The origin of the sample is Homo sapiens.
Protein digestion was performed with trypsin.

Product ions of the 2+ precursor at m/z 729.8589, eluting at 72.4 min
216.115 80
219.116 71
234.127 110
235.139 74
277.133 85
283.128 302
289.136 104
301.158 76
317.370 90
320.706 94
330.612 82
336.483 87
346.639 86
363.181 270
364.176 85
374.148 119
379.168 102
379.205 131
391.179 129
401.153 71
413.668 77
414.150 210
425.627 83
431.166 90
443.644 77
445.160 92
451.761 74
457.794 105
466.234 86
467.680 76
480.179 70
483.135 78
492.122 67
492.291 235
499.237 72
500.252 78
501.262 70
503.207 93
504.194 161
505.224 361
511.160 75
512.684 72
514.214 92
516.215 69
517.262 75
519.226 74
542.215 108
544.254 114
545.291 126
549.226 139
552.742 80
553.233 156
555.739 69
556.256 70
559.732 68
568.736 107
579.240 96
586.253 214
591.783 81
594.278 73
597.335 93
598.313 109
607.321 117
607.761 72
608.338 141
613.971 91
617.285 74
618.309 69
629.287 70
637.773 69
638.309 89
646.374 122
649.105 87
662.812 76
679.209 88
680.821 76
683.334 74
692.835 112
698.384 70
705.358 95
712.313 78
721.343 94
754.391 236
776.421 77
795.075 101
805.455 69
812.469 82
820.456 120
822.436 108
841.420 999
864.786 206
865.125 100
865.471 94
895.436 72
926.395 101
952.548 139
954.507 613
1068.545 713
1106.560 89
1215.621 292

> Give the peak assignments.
[(379.21, "y3 +FGR"), (492.29, "y4 +I"), (607.32, "y5 +D"), (754.39, "y6 +F"), (841.42, "y7 +S"), (954.51, "y8 +I"), (1068.55, "y9 +N"), (1215.62, "y10 +F"), (391.18, "b2 +[+57.0215]-WF"), (505.22, "b3 +N"), (618.31, "b4 +I"), (216.12, "a1"), (363.18, "a2"), (721.34, "prec-NH3^2")]

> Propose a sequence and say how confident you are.
[+57.0215]-WFNISFDIFGR, probability 0.90

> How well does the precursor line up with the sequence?
Calculated m/z 729.8619 implies an error of -4.1 ppm.